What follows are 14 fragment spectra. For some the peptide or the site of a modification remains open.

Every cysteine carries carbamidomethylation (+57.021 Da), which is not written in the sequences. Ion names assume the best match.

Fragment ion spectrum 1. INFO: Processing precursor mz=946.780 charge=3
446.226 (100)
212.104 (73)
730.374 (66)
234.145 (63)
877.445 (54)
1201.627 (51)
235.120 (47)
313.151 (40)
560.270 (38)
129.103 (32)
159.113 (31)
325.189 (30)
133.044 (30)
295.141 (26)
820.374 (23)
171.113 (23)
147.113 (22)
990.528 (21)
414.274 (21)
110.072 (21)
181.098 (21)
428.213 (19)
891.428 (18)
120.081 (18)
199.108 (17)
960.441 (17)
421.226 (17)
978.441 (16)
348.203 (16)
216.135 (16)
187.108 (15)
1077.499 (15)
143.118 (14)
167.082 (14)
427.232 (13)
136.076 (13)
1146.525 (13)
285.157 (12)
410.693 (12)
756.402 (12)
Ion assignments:
y1	147.113
y2	234.145
y4	446.226
y5	560.270
y7	730.374
y8	877.445
y9	990.528
y11	1201.627
b2	187.108
y1-H2O	129.103
y2-H2O	216.135
y4-H2O	428.213
b11-H2O	1146.525
a2	159.113
int(IG-CO)	143.118
int(IG)	171.113
int(PT-H2O)	181.098
int(PT)	199.108
int(NP)	212.104
int(PH)	235.120
int(GLN)	285.157
int(PTN-H2O)	295.141
int(PTN)	313.151
int(PNL)	325.189
int(PHI)	348.203
immonium H	110.072
immonium F	120.081
immonium C(cam)	133.044
First choice: SVPHIGWNDASCPTNPNLFGLNPDSK as its M+1 isotope [0.75] or SVPHIGWNDASCPTN(+0.98)PNLFGLNPDSK [0.15]

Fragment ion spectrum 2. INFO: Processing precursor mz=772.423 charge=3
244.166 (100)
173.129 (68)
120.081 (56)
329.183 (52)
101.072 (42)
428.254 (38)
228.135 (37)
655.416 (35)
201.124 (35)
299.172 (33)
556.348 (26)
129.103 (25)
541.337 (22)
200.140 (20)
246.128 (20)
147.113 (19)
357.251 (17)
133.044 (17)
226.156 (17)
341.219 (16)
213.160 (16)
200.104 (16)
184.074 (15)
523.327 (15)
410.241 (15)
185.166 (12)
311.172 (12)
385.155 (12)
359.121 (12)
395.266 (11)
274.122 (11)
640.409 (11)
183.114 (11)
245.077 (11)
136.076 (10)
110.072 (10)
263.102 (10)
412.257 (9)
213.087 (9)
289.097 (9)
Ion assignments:
y1	147.113
y2	244.166
y3	357.251
y5	556.348
y6	655.416
b2	201.124
b3	329.183
b4	428.254
b5	541.337
b6	640.409
y1-H2O	129.103
y2-H2O	226.156
b2-H2O	183.114
b3-H2O	311.172
b4-H2O	410.241
b5-H2O	523.327
a2	173.129
int(VL-CO)	185.166
int(AQ)	200.104
int(VQ-CO)	200.140
int(VL)	213.160
int(VQ)	228.135
int(DE)	245.077
int(CL-CO)	246.128
int(FD)	263.102
int(CL)	274.122
int(QC)	289.097
int(VAQ)	299.172
int(QVL)	341.219
int(DEN)	359.121
int(IVAQ)	412.257
immonium Q	101.072
immonium F	120.081
immonium C(cam)	133.044
First choice: TVQVLVQCLFDENIVAQIPK as its M+1 isotope [0.95]
Calculated monoisotopic mass: 2313.2403 Da; Explained intensity: 93%

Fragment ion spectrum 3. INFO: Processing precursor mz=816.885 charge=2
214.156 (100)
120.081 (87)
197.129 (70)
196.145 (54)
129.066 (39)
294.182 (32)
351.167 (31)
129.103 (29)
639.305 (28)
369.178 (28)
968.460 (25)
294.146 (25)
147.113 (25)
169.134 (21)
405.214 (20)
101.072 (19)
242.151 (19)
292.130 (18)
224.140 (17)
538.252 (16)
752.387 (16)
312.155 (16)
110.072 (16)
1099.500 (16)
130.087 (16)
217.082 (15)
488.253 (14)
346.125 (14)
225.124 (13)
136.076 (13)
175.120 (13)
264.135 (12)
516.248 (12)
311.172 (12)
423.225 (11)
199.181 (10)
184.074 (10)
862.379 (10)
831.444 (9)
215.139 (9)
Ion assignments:
y1	147.113
y2	294.182
y3	423.225
y4	538.252
y5	639.305
y6	752.387
y8	968.460
y9	1099.500
b2	242.151
y1-H2O	129.103
y1-NH3	130.087
y3-H2O	405.214
b2-H2O	224.140
b2-NH3	225.124
b3-H2O	311.172
b3-NH3	312.155
b4-NH3	369.178
b5-NH3	516.248
b8-H2O	862.379
a1	101.072
a2	214.156
int(IT-H2O)	197.129
int(IT)	215.139
int(SE)	217.082
int(SGF)	292.130
int(TDE)	346.125
immonium F	120.081
First choice: QISGFMSEITDEFK as its M+1 isotope [0.99]
Calculated monoisotopic mass: 1630.7549 Da; Explained intensity: 72%

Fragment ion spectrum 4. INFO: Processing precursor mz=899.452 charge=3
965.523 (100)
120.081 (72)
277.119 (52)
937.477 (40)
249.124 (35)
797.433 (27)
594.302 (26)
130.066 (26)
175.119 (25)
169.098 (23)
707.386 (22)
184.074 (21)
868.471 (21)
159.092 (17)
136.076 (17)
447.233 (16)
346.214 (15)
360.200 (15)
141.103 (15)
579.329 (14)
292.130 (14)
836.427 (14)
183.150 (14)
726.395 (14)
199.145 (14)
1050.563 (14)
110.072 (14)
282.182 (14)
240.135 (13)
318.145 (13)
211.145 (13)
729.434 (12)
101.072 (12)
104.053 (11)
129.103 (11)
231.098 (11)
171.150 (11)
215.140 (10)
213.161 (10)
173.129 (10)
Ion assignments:
y1	175.119
y5	579.329
y6	726.395
y7	797.433
y8	868.471
y9	965.523
b2	277.119
a2	249.124
int(PA-CO)	141.103
int(PA)	169.098
int(IP-CO)	183.150
int(IP)	211.145
int(PAA)	240.135
int(IPA)	282.182
int(GYA)	292.130
immonium Q	101.072
immonium M	104.053
immonium H	110.072
immonium F	120.081
immonium Y	136.076
immonium W	159.092
First choice: FEIEM(+15.99)QWGHIGWSIPAAFGYALR as its M+1 isotope [0.70] or FEIEMQW(+15.99)GHIGWSIPAAFGYALR as its M+1 isotope [0.05] or FEIEMQWGHIGW(+15.99)SIPAAFGYALR as its M+1 isotope [0.05]

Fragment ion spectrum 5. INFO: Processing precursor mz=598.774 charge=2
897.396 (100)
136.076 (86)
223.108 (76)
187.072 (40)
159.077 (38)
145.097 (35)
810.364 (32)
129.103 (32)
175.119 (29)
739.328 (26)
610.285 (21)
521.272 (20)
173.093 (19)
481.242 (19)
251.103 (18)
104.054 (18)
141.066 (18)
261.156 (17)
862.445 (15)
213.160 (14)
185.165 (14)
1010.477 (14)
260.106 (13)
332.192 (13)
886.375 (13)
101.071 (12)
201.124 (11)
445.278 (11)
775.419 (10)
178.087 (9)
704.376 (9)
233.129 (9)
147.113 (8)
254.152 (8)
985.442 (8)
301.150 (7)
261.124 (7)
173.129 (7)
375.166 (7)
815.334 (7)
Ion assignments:
y1	175.119
y3	481.242
y4	610.285
y5	739.328
y6	810.364
y7	897.396
y8	1010.477
b2	187.072
y2-NH3	301.150
a2	159.077
int(IS-CO)	173.129
int(IS)	201.124
immonium Y	136.076
First choice: GEISAEEYE(+14.02)R [0.90]
Calculated monoisotopic mass: 1195.5357 Da; Explained intensity: 50%

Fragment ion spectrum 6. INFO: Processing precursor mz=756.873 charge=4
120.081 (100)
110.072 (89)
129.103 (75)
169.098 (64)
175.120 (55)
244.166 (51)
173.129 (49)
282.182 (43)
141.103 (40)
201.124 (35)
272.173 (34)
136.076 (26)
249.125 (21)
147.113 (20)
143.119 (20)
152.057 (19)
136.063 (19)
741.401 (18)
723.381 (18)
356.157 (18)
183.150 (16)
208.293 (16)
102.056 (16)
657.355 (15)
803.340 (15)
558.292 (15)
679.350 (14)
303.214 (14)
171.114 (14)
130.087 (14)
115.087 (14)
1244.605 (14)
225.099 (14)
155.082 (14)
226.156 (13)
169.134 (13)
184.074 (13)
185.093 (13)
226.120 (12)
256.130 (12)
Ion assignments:
y1	147.113
y2	244.166
y7	803.340
b2	201.124
y1-H2O	129.103
y1-NH3	130.087
y2-H2O	226.156
y13-H3PO4	1244.605
a2	173.129
int(APG)	226.120
int(SPA)	256.130
int(PAL)	282.182
int(PGSN)	356.157
immonium E	102.056
immonium H	110.072
immonium F	120.081
First choice: LSPALIAEHGKDIQHAPGSNPSSGFST(+79.97)PK as its M+1 isotope [0.20] or LSPALIAEHGKDIQHAPGSNPSSGFS(+79.97)TPK as its M+1 isotope [0.15] or LSPALIAEHGKDIQHAPGSNPSS(+79.97)GFSTPK as its M+1 isotope [0.10] or LSPALIAEHGKDIQHAPGS(+79.97)NPSSGFSTPK as its M+1 isotope [0.05] or anything else [0.50]

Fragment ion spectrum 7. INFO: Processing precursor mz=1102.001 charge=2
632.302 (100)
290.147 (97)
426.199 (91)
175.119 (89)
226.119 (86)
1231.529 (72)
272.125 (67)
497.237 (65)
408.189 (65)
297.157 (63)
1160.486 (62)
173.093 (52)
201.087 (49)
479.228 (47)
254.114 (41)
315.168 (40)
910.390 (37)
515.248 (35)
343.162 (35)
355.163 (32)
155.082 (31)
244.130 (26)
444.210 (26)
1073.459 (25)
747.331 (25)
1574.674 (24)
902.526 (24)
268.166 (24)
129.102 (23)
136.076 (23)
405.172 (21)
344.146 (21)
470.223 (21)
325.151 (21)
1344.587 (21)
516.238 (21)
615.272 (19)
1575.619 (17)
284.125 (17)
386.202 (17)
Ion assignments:
y1	175.119
y2	290.147
y3	405.172
y5	632.302
y6	747.331
y7	910.390
y8	1073.459
y9	1160.486
y10	1231.529
y13	1574.674
b2	201.087
b3	272.125
b4	343.162
b5	444.210
b6	515.248
y5-NH3	615.272
b3-H2O	254.114
b4-H2O	325.151
b5-H2O	426.199
b6-H2O	497.237
a2	173.093
a3	244.130
a4	315.168
int(IDD)	344.146
immonium Y	136.076
First choice: EAAATAIDDIASYYDNLDDR as its M+1 isotope [0.99]
Calculated monoisotopic mass: 2200.9760 Da; Explained intensity: 70%

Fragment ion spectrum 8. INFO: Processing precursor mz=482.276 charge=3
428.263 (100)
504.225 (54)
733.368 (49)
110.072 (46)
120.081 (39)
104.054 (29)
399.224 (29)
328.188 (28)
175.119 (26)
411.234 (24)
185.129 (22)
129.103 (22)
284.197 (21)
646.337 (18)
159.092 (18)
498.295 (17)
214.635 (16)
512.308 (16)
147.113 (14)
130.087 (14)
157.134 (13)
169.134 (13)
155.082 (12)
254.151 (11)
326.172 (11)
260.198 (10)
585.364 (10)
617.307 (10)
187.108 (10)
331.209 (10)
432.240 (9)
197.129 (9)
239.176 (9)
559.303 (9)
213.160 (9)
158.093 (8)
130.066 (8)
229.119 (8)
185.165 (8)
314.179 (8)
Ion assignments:
y1	175.119
y3	331.209
y4	428.263
y4 2+	214.635
y5	559.303
y6	646.337
y7	733.368
b2	185.129
b3	284.197
b5	512.308
y1-NH3	158.093
y3-NH3	314.179
y4-NH3	411.234
a2	157.134
int(PG)	155.082
int(VI-CO)	185.165
int(VS)	187.108
int(VI)	213.160
int(ID)	229.119
int(PGV)	254.151
int(VID)	328.188
int(AVID)	399.224
immonium M	104.054
First choice: LAVIDVVSSMPGVR as its M+2 isotope [0.99]
Calculated monoisotopic mass: 1441.7963 Da; Explained intensity: 61%

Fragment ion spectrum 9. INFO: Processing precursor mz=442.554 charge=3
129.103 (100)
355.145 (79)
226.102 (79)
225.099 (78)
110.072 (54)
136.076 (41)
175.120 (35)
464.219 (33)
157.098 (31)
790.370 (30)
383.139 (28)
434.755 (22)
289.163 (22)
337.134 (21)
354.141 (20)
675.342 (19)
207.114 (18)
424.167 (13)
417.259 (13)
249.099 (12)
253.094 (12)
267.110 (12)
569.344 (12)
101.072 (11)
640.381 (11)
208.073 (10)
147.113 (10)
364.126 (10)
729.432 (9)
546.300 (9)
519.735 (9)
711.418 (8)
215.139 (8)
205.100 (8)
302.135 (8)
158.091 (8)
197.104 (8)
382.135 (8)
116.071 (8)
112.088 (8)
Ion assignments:
y1	175.120
y3	289.163
y4	417.259
y5	546.300
y6	675.342
y7	790.370
y8 2+	464.219
b2	157.098
y1-NH3	158.091
y9-H2O 2+	519.735
a2	129.103
int(EHD-H2O)	364.126
int(EHD)	382.135
immonium H	110.072
immonium R-NH3	112.088
First choice: GVLEHDEEKGGR [0.99]
Calculated monoisotopic mass: 1324.6371 Da; Explained intensity: 42%

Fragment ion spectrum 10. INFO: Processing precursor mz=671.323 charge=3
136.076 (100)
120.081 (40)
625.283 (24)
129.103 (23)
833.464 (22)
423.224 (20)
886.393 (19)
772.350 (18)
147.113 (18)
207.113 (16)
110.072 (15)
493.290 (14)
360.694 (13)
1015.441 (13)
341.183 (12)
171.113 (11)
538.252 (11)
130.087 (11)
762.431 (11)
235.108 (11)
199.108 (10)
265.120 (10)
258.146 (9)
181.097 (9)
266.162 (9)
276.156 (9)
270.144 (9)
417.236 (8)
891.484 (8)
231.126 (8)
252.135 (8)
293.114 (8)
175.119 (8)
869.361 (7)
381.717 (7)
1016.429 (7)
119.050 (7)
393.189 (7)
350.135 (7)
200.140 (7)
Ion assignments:
y1	147.113
y2	276.156
y3	423.224
y4	538.252
y5	625.283
y6	772.350
y7	886.393
y8	1015.441
b2	266.162
b4	493.290
b7	762.431
b7 2+	381.717
b8	833.464
b8 2+	417.236
y1-H2O	129.103
y1-NH3	130.087
y2-H2O	258.146
y7-NH3	869.361
int(PT-CO)	171.113
int(PT-H2O)	181.097
int(PT)	199.108
int(AY-CO)	207.113
int(AY)	235.108
int(PTA-H2O)	252.135
int(YE-CO)	265.120
int(PTA)	270.144
int(YE)	293.114
int(PTAA)	341.183
int(FSD)	350.135
immonium H	110.072
immonium F	120.081
immonium Y	136.076
First choice: KHNIPTAAYENFSDFEK as its M+1 isotope [0.99]
Calculated monoisotopic mass: 2009.9483 Da; Explained intensity: 89%

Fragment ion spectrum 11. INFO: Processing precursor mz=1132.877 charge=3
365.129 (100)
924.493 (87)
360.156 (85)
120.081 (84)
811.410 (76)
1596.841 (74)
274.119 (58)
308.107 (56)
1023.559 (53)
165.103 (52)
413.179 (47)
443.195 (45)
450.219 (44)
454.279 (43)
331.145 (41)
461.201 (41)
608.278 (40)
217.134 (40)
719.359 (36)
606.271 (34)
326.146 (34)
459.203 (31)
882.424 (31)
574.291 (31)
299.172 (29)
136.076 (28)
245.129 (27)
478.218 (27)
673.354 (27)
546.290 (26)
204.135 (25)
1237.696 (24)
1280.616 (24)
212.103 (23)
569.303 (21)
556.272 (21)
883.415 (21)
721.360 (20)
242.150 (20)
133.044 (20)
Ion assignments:
y2	204.135
y4	454.279
y5	569.303
y7	811.410
y8	924.493
y9	1023.559
y11	1237.696
y14	1596.841
b2	308.107
b3	365.129
b4	478.218
b5	606.271
b6	719.359
b7	882.424
a4	450.219
int(PN)	212.103
int(PF-CO)	217.134
int(LQ)	242.150
int(PF)	245.129
int(GLQ)	299.172
int(PNN)	326.146
int(CGL)	331.145
int(PFD)	360.156
int(SPNN)	413.179
int(CGLQ)	459.203
int(PFDT)	461.201
int(PFDTL)	574.291
int(PFDTLV)	673.354
immonium F	120.081
immonium C(cam)	133.044
immonium Y	136.076
First choice: FCGLQLYSPNNSCSAVPFDTLVINQDHIGK as its M+2 isotope [0.60] or FCGLQLYSPNN(+0.98)SCSAVPFDTLVINQDHIGK as its M+1 isotope [0.15] or FCGLQLYSPN(+0.98)NSCSAVPFDTLVINQDHIGK as its M+1 isotope [0.15]

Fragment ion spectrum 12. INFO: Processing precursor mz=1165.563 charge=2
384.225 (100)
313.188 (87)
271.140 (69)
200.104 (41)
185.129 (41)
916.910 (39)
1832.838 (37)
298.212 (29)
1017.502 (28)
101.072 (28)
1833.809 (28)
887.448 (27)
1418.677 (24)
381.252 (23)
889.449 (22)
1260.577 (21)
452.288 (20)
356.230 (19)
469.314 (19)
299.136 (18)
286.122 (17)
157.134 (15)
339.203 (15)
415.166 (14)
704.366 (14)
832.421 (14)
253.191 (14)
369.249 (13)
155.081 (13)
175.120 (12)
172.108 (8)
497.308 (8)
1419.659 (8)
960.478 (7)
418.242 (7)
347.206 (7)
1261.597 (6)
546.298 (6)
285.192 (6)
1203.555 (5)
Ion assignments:
y1	175.120
y3	347.206
y4	418.242
y6	546.298
y8	704.366
y10	832.421
y11	889.449
y12	960.478
y13	1017.502
y15	1203.555
y16	1260.577
y18	1418.677
y22	1832.838
y22 2+	916.910
b2	185.129
b3	313.188
b4	384.225
b5	497.308
a2	157.134
a3	285.192
a4	356.230
a5	469.314
int(PG)	155.081
int(AQ-CO)	172.108
int(AQ)	200.104
int(AQA)	271.140
int(PGM)	286.122
int(ALPG)	339.203
int(PGME)	415.166
immonium Q	101.072
First choice: IAQALPGMEGTGGEGAGGAGTGAAATR as its M+1 isotope [0.99]
Calculated monoisotopic mass: 2328.1128 Da; Explained intensity: 80%

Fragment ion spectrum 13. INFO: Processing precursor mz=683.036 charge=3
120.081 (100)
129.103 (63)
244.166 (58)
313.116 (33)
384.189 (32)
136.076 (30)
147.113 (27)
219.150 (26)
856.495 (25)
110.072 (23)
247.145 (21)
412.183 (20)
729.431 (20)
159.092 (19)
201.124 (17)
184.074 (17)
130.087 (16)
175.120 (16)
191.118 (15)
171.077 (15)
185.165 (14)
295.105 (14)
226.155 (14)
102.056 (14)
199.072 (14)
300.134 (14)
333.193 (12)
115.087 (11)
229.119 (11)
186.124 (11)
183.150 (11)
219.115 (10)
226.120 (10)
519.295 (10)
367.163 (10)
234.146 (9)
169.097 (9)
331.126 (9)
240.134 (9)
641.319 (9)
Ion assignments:
y1	147.113
y1-H2O	129.103
y1-NH3	130.087
b2-H2O	171.077
immonium E	102.056
First choice: TSIICTIGPKTNSVEAINK as its M+1 isotope [0.40] or TVSRPTSWNGRAFRSVPK as its M+1 isotope [0.20] or anything else [0.40]

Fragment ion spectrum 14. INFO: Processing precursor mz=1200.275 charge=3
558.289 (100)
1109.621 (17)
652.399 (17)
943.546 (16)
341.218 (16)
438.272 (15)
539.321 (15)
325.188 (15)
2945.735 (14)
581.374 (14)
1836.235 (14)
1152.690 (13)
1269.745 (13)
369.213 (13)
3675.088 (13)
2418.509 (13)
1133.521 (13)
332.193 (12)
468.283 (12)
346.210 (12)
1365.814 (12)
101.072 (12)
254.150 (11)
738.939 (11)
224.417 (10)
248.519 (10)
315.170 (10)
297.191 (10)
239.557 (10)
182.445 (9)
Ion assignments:
y3	332.193
y5	558.289
y10	1133.521
b4	369.213
b6	581.374
b7	652.399
b12	1109.621
y3-NH3	315.170
a4	341.218
int(PTGIV)	468.283
int(PTGIVA)	539.321
First choice: IPTGIVAPFGGVIENNADETLEILMTDLDPENAK as its M+2 isotope [0.50] or anything else [0.50]

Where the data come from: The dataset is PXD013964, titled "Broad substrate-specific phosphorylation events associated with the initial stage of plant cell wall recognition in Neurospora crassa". The sample was obtained from Neurospora crassa. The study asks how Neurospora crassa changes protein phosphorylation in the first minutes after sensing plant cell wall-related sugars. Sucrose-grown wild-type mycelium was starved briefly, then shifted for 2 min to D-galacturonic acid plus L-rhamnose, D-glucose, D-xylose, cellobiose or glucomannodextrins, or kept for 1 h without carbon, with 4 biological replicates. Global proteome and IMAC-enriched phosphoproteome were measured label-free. The digestion used trypsin. The mass spectrometer used for acquisition was Q Exactive.